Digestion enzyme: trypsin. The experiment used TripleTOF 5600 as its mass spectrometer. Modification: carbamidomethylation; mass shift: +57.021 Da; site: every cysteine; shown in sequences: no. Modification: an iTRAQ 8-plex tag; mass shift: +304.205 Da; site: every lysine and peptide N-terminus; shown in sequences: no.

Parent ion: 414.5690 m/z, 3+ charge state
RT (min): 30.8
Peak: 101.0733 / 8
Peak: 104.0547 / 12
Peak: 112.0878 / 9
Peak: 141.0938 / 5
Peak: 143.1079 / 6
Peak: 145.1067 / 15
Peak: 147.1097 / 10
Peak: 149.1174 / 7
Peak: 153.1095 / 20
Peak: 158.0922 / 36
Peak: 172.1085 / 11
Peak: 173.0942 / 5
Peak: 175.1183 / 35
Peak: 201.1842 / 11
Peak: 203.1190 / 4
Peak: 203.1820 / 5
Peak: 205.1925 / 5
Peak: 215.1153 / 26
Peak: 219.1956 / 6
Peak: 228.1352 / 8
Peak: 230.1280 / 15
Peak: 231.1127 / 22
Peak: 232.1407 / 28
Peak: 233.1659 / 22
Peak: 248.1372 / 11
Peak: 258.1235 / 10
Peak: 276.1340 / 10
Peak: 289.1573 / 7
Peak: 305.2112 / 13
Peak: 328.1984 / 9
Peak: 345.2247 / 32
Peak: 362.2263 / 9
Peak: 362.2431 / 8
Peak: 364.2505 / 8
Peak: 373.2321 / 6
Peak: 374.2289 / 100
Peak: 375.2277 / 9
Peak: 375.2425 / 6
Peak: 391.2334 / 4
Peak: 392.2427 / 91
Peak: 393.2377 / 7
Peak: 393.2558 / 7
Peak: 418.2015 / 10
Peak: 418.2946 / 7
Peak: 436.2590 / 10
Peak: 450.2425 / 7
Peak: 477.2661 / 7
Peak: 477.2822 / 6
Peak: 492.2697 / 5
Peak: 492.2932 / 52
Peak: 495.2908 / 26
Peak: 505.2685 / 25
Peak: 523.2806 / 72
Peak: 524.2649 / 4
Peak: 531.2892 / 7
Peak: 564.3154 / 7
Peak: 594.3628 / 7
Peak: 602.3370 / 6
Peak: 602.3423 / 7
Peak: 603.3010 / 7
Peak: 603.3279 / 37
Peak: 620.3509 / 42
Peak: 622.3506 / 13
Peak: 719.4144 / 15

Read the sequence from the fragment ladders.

The precursor sits at m/z 414.5690 with charge 3+, so the neutral mass is 1240.685 Da.

Start at 19.018 (water plus a proton) and follow the y series from the C-terminus:
y1 175.1183: +156.1005 = R
y2 232.1407: +57.0224 = G
y3 345.2247: +113.0840 = L/I
y4 492.2932: +147.0685 = F
y5 620.3509: +128.0577 = Q
y6 719.4144: +99.0635 = V
Interval from the last y ion to the full peptide (MH+): 522.28 = a gap consistent with A + M(+15.99), or M + S, after taking off the terminal +304.21

b ladder from the N-terminus, baseline proton = 1.007:
b1 392.2427: +391.2354 = S with the terminal +304.21
b2 523.2806: +131.0379 = M
b3 622.3506: +99.0700 = V

Calculated mass 1240.690 Da; matched peptide SMVQFIGR. Note that the steps do not separate L from I.

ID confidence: firm
Ions assigned: M immonium 104.0547 | R-17 immonium 112.0878 | y1-17 158.0922 | y1 175.1183 | y2-17 215.1153 | internal VQ 228.1352 | y2 232.1407 | internal QF-28 248.1372 | internal QF 276.1340 | intact tag 305.2112 | y3-17 328.1984 | y3 345.2247 | a1 364.2505 | b1 392.2427 | y4 492.2932 | a2 495.2908 | b2-18 505.2685 | b2 523.2806 | a3 594.3628 | y5-17 603.3279 | y5 620.3509 | b3 622.3506 | y6 719.4144